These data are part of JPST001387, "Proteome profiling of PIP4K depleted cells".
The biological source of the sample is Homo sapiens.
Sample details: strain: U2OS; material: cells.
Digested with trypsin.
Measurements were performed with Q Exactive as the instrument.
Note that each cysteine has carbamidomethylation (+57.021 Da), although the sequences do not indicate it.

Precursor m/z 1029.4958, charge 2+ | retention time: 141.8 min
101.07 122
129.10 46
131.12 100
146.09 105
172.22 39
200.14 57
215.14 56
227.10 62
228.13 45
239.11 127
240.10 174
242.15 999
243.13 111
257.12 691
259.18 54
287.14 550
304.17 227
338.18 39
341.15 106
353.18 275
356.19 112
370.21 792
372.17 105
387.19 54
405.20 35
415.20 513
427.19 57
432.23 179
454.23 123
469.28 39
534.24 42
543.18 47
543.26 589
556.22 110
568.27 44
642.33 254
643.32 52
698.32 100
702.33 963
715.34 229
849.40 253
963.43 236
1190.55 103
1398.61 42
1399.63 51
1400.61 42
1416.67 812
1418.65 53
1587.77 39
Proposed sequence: (ac)-MLQQVPENINFPAEEEK
Estimated confidence: 0.99
Close rivals: none
Modified residues: acetylation on the N-terminus | Chemical formula: C90H140N22O31S | Theoretical neutral mass: 2056.9776 Da | Mass error: -0.2 ppm | Matched intensity: 79% | From protein: Isoleucine--tRNA ligase, cytoplasmic (IARS1, P41252) | Location: 1-17 | Precursor neutral mass: 2056.977 Da
Fragment matches: 405.20 -> y3, 534.24 -> y4, 702.33 -> y6, 849.40 -> y7, 963.43 -> y8, 1190.55 -> y10, 1416.67 -> y12, 287.14 -> b2, 415.20 -> b3, 543.26 -> b4, 642.33 -> b5, 129.10 -> y1-H2O, 387.19 -> y3-H2O, 1399.63 -> y12-NH3, 200.14 -> internal QV-CO, 227.10 -> internal PE, 228.13 -> internal QV, 242.15 -> internal LQ, 257.12 -> internal QQ, 341.15 -> internal PEN, 356.19 -> internal QQV, 370.21 -> internal LQQ, 427.19 -> internal PAEE, 454.23 -> internal QVPE, 469.28 -> internal LQQV, 568.27 -> internal PENIN, 715.34 -> internal PENINF, 101.07 -> immonium Q